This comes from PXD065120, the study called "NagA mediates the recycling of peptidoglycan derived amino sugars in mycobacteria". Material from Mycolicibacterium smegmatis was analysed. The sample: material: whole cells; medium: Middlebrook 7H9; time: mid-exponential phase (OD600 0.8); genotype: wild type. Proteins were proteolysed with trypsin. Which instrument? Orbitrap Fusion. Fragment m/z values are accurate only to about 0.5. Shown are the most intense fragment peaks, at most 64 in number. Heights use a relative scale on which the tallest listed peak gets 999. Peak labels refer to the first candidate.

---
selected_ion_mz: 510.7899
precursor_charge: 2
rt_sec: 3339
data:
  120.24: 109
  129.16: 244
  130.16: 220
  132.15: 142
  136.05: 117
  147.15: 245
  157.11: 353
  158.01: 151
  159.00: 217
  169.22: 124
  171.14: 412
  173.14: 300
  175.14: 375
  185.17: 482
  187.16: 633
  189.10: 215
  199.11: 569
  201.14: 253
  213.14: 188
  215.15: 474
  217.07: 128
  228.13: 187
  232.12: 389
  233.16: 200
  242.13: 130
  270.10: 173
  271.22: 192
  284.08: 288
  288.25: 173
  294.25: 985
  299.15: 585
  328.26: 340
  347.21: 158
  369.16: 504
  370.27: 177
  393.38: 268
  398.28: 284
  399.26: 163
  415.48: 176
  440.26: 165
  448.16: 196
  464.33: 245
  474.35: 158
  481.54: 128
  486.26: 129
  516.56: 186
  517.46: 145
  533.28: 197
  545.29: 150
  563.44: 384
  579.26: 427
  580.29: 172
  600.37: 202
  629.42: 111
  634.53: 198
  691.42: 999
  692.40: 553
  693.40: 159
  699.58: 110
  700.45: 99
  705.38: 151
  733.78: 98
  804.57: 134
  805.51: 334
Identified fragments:
y1 +K: 147.15
y2 +F: 294.25
y3 +V: 393.38
y4 +A: 464.33
y5 +V: 563.44
y6 +A: 634.53
y7 +G: 691.42
y8 +I: 804.57
b2 +ES: 217.07
y1-H2O: 129.16
b2-H2O: 199.11
b4-H2O: 369.16
b5-H2O: 440.26
a2: 189.10
immonium F: 120.24
b4-H2O+i: 370.27
y7+i: 692.40
Rank 1: ESIGAVAVFK, 99%
Monoisotopic mass: 1019.5651 Da | Observed mass: 1019.565 Da